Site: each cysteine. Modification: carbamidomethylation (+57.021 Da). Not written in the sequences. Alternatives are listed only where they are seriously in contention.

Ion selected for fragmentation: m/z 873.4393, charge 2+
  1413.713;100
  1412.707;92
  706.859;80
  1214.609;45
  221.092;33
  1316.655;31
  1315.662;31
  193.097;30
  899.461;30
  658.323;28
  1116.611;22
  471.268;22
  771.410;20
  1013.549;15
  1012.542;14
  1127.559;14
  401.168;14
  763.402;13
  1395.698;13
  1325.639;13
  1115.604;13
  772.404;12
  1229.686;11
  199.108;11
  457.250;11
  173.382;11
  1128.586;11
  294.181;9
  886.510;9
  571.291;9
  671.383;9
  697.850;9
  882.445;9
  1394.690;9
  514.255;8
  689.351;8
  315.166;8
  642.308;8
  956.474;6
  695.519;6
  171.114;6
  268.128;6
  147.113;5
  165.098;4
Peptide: GYLPTSDLQLSNYFK
Estimated probability: 99%
Modifications: none
Formula: C81H120N18O25
Theoretical neutral mass: 1744.8672 Da
Error: -1.8 ppm
Neutral mass: 1744.864 Da
Specificity: one end was not made by the enzyme
Residues the ladder does not order: G1-Y2
Fragment ions: 147.113 is y1+, 171.114 is internal PT-CO, 193.097 is a2+, 199.108 is internal PT, 221.092 is b2+, 294.181 is y2+, 315.166 is internal LSN, 401.168 is internal PTSD, 457.250 is y3+, 514.255 is internal PTSDL, 571.291 is y4+, 642.308 is internal PTSDLQ, 658.323 is y5+, 697.850 is y12-H2O++, 706.859 is y12++, 763.402 is y13++, 771.410 is y6+, 882.445 is y7-NH3+, 899.461 is y7+, 1012.542 is y8+, 1013.549 is y8+ isotope, 1127.559 is y9+, 1214.609 is y10+, 1315.662 is y11+, 1316.655 is y11+ isotope, 1394.690 is y12-H2O+, 1395.698 is y12-NH3+, 1412.707 is y12+, 1413.713 is y12+ isotope

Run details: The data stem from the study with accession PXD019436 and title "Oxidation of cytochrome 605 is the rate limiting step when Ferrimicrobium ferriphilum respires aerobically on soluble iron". Origin (species): Ferrimicrobium acidiphilum DSM 19497. Recorded for this sample: strain: DSM 19497; material: cells. Protease used: trypsin. Peptides were fragmented with HCD and the spectra were recorded on Orbitrap Fusion.